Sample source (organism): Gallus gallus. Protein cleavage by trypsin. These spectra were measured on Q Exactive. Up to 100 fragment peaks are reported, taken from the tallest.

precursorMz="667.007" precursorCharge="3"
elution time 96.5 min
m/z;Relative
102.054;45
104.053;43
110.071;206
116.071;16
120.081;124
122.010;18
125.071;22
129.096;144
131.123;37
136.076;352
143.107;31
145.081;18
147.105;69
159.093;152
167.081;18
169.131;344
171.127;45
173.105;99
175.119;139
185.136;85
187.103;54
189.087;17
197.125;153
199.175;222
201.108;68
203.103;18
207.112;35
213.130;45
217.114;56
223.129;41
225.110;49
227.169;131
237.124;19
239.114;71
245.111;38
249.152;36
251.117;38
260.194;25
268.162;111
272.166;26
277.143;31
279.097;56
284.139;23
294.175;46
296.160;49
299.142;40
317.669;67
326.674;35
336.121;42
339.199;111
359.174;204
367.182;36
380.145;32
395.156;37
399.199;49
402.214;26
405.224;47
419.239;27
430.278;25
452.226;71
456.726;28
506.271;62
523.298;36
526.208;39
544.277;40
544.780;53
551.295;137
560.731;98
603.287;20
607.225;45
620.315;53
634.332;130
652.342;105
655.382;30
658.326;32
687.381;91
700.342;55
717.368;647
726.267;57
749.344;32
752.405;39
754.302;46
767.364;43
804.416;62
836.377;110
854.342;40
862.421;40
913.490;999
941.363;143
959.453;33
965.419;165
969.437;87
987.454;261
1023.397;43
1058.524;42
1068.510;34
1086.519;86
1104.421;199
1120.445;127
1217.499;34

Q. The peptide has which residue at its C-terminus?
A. Arginine (R).

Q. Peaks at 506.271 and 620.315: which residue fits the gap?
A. The gap is 114.044, which matches asparagine (N), residue mass 114.043.

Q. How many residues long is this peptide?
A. Residue count: 18.

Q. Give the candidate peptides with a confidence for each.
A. HTVNVTYDGVPVPNSPFR
Probability correct: 0.99
Close rivals: nothing close

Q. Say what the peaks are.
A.
mz,ion
913.490,y8
717.368,y6
136.076,imm Y
987.454,b9
110.071,imm H
175.119,y1
551.295,b5
634.332,b6-18
120.081,imm F
652.342,b6
969.437,b9-18
1086.519,b10
239.114,b2
452.226,b4
317.669,b6-18^2
506.271,y4
279.097,internal-YD
700.342,y6-17
620.315,y5
399.199,b7-18^2
1058.524,a10
336.121,internal-YDG
523.298,a5
326.674,b6^2
1068.510,b10-18
959.453,a9
380.145,internal-TYD
419.239,y3
402.214,y3-17
603.287,y5-17